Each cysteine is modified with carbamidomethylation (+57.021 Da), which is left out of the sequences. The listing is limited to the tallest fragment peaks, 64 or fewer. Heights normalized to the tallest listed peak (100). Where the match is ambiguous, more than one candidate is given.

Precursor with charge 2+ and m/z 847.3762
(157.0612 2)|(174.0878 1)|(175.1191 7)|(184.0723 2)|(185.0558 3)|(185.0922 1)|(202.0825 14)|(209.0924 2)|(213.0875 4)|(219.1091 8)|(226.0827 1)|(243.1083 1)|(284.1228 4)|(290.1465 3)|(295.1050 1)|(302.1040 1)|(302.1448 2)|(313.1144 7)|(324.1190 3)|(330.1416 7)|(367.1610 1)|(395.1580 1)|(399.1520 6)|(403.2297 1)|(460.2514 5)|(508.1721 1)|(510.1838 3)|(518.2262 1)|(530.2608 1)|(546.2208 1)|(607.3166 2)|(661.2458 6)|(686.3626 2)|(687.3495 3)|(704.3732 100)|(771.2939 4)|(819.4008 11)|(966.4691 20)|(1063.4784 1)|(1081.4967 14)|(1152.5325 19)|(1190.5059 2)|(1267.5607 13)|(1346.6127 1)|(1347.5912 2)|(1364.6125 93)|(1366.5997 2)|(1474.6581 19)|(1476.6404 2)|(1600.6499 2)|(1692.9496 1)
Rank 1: SNQPDADFDPFGLDR
Certainty: high
Calculated mass: 1692.7380 Da
Share of listed intensity explained: 91%
Observed mass: 1692.738 Da
Peak assignments: 174.0878 is a2; 175.1191 is y1; 184.0723 is b2-H2O; 185.0558 is b2-NH3; 185.0922 is PD-CO internal; 202.0825 is b2; 213.0875 is PD internal; 243.1083 is NQ internal; 284.1228 is PDA internal; 290.1465 is y2; 302.1448 is a3; 313.1144 is b3-NH3; 330.1416 is b3; 399.1520 is PDAD internal; 403.2297 is y3; 460.2514 is y4; 530.2608 is PFGLD internal; 546.2208 is PDADF internal; 607.3166 is y5; 661.2458 is PDADFD internal; 686.3626 is y6-H2O; 687.3495 is y6-NH3; 704.3732 is y6; 819.4008 is y7; 966.4691 is y8; 1063.4784 is y9-H2O; 1081.4967 is y9; 1152.5325 is y10; 1267.5607 is y11; 1346.6127 is y12-H2O; 1347.5912 is y12-NH3; 1364.6125 is y12; 1474.6581 is y13-H2O

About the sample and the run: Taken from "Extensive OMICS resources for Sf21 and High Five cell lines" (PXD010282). Organisms in this study: Spodoptera frugiperda and Trichoplusia ni. Experimental condition: strain: High Five; material: cells; extract: tryptic peptides, high pH reversed-phase prefractionated; method: MaxQuant Andromeda peak list, HCD FTMS. Digestion of the proteins employed trypsin. Peaks come from MaxQuant's processed lists, in which most multiply charged fragments are given as 1+.